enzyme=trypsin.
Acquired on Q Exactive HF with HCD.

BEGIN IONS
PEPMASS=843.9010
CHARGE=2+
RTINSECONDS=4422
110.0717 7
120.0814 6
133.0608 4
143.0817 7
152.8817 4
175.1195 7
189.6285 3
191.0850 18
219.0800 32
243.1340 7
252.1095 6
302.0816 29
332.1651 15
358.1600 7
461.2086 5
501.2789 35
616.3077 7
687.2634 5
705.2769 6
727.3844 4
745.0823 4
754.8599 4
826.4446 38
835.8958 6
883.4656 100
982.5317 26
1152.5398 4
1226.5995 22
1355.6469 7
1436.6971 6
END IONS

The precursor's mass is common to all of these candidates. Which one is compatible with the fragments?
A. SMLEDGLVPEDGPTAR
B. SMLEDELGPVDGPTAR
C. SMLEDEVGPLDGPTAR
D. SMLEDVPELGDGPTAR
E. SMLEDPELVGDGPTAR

Pick C, SMLEDEVGPLDGPTAR. b and y ion matches: 8 for A, 10 for B, 12 for C, 8 for D and 8 for E.

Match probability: 0.99
Labelled peaks: 883.4656: y9, 826.4446: y8, 501.2789: y5, 219.0800: b2, 982.5317: y10, 1226.5995: y12, 191.0850: a2, 332.1651: b3, 358.1600: int. LED, 243.1340: int. LE, 1355.6469: y13, 175.1195: y1, 616.3077: y6, 705.2769: b6, 687.2634: b6-H2O, 461.2086: b4